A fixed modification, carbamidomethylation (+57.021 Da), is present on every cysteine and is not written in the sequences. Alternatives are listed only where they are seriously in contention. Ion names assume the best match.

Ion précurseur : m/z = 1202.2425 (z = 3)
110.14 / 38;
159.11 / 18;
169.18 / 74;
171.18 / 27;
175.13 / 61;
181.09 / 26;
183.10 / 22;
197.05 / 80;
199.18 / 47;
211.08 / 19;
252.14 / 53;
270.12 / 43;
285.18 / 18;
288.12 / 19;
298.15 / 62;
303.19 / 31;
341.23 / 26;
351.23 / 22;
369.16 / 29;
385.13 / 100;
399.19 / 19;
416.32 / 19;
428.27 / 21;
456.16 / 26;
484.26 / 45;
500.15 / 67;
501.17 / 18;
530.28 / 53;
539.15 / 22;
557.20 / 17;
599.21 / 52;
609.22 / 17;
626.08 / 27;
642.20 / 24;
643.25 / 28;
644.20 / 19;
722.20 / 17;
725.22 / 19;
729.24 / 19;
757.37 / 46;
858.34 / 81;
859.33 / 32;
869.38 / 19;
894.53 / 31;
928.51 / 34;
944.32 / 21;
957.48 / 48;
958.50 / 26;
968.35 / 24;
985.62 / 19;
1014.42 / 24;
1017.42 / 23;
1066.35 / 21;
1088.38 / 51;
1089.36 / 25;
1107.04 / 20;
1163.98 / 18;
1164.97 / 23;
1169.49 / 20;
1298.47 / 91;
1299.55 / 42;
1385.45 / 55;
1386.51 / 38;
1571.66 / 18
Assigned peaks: 175.13 [y1]; 303.19 [y2]; 416.32 [y3]; 530.28 [y4]; 643.25 [y5]; 757.37 [y6]; 858.34 [y7]; 957.48 [y8]; 1088.38 [y9]; 1298.47 [y11]; 1385.45 [y12]; 1571.66 [y13]; 928.51 [y15^2]; 985.62 [y16^2]; 1014.42 [y17^2]; 1107.04 [y18^2]; 1163.98 [y19^2]; 1169.49 [y30^3]; 197.05 [b2]; 298.15 [b3]; 369.16 [b4]; 484.26 [b5]; 599.21 [b6]; 1066.35 [b10]; 944.32 [b17^2]; 1017.42 [b18^2]; 285.18 [y2-H2O]; 399.19 [y3-NH3]; 351.23 [b4-H2O]; 725.22 [b8-H2O]; 169.18 [a2]; 270.12 [a3]; 341.23 [a4]; 456.16 [a5]; 110.14 [imm H]; 159.11 [imm W]; 859.33 [y7 isotope]; 958.50 [y8 isotope]; 1089.36 [y9 isotope]; 1299.55 [y11 isotope]; 1386.51 [y12 isotope]
Interpretation: VPTADDGSYCVLNWGNHFWSPIMVTNINIQR
Confidence: 99%
Next best: n/a
PTMs: only the fixed ones
Formula: C161H238N44O47S2
Error: +0.8 ppm
Explained intensity: 69%
Bonds covered: 25 of 30
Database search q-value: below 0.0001
From protein: Putative major capsid protein (SPN3US_0075, G5DEG8)
Organism: Salmonella phage
Neutral mass: 3603.706 Da
Residues whose order the peaks leave open: G7-C10, V11-L12, P21-I22

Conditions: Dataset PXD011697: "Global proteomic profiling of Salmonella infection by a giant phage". Source species: Salmonella phage SPN3US. The sample: material: cells; medium: M9CA medium with glucose. Protein cleavage by trypsin. Instrument | Orbitrap Fusion Lumos. MS2 resolution: low (0.5 m/z tolerance).